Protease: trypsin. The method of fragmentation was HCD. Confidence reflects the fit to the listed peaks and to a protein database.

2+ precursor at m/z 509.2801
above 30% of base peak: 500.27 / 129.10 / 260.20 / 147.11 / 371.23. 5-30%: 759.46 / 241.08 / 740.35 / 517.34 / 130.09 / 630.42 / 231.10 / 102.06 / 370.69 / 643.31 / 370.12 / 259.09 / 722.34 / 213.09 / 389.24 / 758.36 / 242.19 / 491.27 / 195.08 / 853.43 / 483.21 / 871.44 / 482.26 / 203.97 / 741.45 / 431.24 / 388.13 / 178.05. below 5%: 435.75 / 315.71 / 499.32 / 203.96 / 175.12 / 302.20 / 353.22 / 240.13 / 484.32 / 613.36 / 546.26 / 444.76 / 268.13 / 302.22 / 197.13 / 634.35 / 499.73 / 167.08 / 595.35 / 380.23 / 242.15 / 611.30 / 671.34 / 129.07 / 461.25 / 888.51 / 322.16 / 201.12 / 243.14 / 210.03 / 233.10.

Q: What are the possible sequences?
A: EEELKELK
Estimated confidence: secure
Also possible: n/a

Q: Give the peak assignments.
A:
- y1 +K, 147.11
- y2 +L, 260.20
- y3 +E, 389.24
- y4 +K, 517.34
- y5 +L, 630.42
- y5^2, 315.71
- y6 +E, 759.46
- y6^2, 380.23
- y7 +E, 888.51
- y7^2, 444.76
- b2 +EE, 259.09
- b3 +E, 388.13
- b6 +LKE, 758.36
- b7 +L, 871.44
- y1-18, 129.10
- y1-17, 130.09
- y2-18, 242.19
- y3-18, 371.23
- y4-18, 499.32
- y6-18, 741.45
- y7-18^2, 435.75
- b2-18, 241.08
- b3-18, 370.12
- b4-18, 483.21
- b5-18, 611.30
- b6-18, 740.35
- b7-18, 853.43
- a1, 102.06
- a2, 231.10
- prec-18^2, 500.27
- internal-EL, 243.14
- internal-LKEL, 484.32

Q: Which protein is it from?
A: PSME3-interacting protein (PSME3IP1, Q9GZU8), residues 106 to 113; number of other genes with the same peptide: 1.

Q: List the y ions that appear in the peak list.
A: y1, y2, y3, y4, y5, y6 and y7.

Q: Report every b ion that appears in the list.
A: b2, b3, b6 and b7.

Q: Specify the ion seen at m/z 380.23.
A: m/z 380.23: y6^2, the last 6 residues (ELKELK), charge 2+.